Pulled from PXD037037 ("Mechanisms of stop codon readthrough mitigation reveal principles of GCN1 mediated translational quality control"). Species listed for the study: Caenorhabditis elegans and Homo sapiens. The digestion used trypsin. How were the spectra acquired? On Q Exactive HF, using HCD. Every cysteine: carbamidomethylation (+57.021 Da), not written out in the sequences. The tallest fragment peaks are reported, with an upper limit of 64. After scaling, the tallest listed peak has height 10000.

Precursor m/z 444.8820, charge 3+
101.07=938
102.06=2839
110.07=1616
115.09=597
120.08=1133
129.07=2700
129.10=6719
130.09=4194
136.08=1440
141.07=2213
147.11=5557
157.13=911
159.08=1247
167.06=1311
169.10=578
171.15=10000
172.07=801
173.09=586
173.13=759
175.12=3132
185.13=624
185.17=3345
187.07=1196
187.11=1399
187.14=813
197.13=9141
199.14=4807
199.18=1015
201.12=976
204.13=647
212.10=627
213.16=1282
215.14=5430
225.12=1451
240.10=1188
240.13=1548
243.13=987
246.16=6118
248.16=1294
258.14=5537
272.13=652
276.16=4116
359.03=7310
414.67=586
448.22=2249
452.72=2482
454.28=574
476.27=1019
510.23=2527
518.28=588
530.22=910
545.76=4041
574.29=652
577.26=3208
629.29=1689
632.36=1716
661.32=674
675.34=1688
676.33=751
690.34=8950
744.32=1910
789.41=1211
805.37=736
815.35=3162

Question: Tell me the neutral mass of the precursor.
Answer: That works out to 1331.624 Da: (m/z − 1.00728) × 3.

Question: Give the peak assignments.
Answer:
- 147.11: y1 +K
- 276.16: y2 +E
- 676.33: y5 +RED
- 805.37: y6 +E
- 452.72: y7++ +V
- 510.23: y8++ +D
- 545.76: y9++ +A
- 243.13: b2 +EL
- 129.10: y1-H2O
- 130.09: y1-NH3
- 258.14: y2-H2O
- 225.12: b2-H2O
- 102.06: a1
- 215.14: a2
- 530.22: internal ERED

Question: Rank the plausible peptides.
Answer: {"ELADVEREDEK": "very high, 99%"}

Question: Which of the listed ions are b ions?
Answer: b2.

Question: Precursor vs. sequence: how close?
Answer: theoretical_mz=444.8808; error=+2.8 ppm.

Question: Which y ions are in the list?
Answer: y1, y2, y5, y6, y7, y8 and y9.

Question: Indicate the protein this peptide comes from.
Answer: Structural maintenance of chromosomes protein 3 (smc-3, B2FDA8, Caenorhabditis elegans), residues 420 to 430.